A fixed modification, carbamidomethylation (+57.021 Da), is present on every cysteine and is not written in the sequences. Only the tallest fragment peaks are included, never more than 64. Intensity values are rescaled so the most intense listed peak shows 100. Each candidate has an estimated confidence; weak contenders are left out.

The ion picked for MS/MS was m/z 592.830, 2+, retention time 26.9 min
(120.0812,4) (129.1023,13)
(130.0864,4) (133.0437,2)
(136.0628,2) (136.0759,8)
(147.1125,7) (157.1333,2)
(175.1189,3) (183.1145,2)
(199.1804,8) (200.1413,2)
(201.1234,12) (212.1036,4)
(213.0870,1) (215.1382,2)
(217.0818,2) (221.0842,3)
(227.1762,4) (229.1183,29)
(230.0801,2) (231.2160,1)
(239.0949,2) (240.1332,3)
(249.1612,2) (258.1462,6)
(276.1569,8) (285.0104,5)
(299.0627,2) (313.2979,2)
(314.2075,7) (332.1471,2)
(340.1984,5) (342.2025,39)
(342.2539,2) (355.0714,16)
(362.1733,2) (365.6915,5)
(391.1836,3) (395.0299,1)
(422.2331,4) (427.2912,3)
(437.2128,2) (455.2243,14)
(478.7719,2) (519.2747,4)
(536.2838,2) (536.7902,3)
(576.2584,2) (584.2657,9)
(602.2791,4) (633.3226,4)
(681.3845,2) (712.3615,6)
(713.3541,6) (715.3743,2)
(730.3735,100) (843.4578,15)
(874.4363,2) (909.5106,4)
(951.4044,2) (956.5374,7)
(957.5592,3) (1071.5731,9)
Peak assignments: 129.1023: y1-H2O, 130.0864: y1-NH3, 147.1125: y1, 199.1804: II-CO internal, 201.1234: a2, 212.1036: PN internal, 227.1762: II internal, 229.1183: b2, 258.1462: y2-H2O, 276.1569: y2, 314.2075: a3, 340.1984: PNK internal, 342.2025: b3, 365.6915: y6^2, 391.1836: y3, 422.2331: y7^2, 455.2243: PNKD internal, 478.7719: y8^2, 519.2747: y4, 536.2838: y9^2, 536.7902: y9^2 M+1, 584.2657: PNKDE internal, 633.3226: y5, 712.3615: y6-H2O, 713.3541: y6-NH3, 730.3735: y6, 843.4578: y7, 909.5106: b8, 956.5374: y8, 1071.5731: y9
Candidates, best first: {"IDIIPNKDEK": 0.99}
Chemical formula: C52H89N13O18
Calculated mass: 1183.6449 Da
Explained intensity: 78%
Backbone bonds with an ion: 9 of 9
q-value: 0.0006
Stretches of unproven order: none

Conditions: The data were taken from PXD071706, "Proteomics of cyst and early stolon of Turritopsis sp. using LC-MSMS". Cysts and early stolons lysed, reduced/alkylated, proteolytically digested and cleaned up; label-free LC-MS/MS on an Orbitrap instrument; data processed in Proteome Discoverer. Sample conditions: organism: Turritopsis sp; material: early stolon; treatment: mechanical injury. Cleavage enzyme: trypsin. MS instrument: LTQ Orbitrap | fragmentation: HCD.